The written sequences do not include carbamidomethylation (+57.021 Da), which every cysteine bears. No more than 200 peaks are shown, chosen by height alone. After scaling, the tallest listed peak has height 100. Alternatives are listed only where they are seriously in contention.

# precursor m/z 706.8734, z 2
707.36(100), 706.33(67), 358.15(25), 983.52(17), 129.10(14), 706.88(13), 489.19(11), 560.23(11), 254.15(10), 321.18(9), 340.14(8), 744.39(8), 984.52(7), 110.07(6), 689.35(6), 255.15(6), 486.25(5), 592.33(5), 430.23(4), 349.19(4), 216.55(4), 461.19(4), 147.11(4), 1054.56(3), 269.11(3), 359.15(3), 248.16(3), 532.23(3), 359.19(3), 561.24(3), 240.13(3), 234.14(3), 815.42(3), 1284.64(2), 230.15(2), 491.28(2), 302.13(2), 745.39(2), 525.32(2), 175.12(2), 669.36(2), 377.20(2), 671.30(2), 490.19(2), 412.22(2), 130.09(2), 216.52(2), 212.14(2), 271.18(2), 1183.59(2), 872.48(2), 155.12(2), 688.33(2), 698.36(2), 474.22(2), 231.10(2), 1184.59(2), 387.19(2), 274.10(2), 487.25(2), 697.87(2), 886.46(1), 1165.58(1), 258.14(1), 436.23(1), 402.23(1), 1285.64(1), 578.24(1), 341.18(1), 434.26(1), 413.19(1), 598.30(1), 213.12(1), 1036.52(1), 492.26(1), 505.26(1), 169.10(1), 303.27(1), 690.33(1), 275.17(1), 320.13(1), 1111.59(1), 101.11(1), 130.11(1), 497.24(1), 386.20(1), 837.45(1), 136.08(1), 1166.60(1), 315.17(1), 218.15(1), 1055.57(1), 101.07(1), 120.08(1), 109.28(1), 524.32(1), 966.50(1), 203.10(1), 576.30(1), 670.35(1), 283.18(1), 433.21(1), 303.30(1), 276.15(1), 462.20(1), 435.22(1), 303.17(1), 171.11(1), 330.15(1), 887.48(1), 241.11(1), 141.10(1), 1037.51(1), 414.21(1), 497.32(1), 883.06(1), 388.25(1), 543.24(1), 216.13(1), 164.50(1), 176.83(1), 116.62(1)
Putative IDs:
* KTEAPAAPAAQETK (confidence 99%)
Formula: C60H101N17O22
Calculated mass: 1411.7307 Da
Bond coverage: 11 of 13
Protein's organism: Homo sapiens
Explained peaks: 101.07 is Q immonium, 101.11 is a1, 129.10 is y1-H2O, 130.09 is y1-NH3, 130.11 is y1-H2O+i, 147.11 is y1, 212.14 is b2-H2O, 213.12 is b2-NH3, 230.15 is b2, 240.13 is APA internal, 248.16 is y2, 302.13 is TEA internal, 341.18 is b3-H2O, 359.19 is b3, 402.23 is a4, 412.22 is b4-H2O, 430.23 is b4, 435.22 is y9-NH3^2, 487.25 is y4-H2O, 492.26 is y10^2, 505.26 is y4, 576.30 is y5, 669.36 is b7, 670.35 is b7+i, 697.87 is p-H2O^2, 698.36 is p-NH3^2, 706.88 is p^2, 744.39 is y7, 745.39 is y7+i, 815.42 is y8, 837.45 is b9, 886.46 is y9, 983.52 is y10, 984.52 is y10+i, 1054.56 is y11, 1055.57 is y11+i, 1165.58 is b12, 1183.59 is y12, 1184.59 is y12+i, 1284.64 is y13, 1285.64 is y13+i

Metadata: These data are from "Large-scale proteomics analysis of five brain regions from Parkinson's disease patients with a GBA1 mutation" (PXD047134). Sample species: Homo sapiens. The proteins were cleaved with trypsin. Spectra were acquired by HCD fragmentation; the instrument was Q Exactive HF.